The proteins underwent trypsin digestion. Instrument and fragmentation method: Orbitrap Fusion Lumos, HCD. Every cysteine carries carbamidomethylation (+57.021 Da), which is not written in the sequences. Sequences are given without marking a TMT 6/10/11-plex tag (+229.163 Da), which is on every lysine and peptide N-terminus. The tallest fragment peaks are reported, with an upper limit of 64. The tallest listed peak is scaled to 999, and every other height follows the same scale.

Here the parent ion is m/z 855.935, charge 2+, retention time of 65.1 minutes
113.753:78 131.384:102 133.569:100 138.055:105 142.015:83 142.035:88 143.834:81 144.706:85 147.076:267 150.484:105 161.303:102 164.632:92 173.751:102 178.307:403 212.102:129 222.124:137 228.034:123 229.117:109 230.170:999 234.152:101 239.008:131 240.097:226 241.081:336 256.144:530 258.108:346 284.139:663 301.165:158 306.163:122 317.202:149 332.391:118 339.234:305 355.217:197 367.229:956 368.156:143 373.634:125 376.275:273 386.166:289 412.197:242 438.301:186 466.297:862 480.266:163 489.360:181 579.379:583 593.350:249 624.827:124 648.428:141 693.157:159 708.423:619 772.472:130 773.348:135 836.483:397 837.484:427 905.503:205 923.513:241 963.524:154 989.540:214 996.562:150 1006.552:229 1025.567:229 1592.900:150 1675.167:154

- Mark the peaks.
  147.076 is y(1); 230.170 is whole tag; 258.108 is y(2)-H2O; 339.234 is a(1); 367.229 is b(1); 386.166 is y(3)-H2O; 412.197 is internal PWQ; 438.301 is a(2); 466.297 is b(2); 579.379 is b(3); 708.423 is b(4); 836.483 is b(5); 837.484 is b(5)+i; 905.503 is b(6)-H2O; 923.513 is b(6); 1006.552 is b(7)-H2O

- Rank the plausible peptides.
  HVLEQSTPWQEQ (prob. 99%)

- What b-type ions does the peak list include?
  b1, b2, b3, b4, b5 and b6.

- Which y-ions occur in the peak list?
  y1.

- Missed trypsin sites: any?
  None present.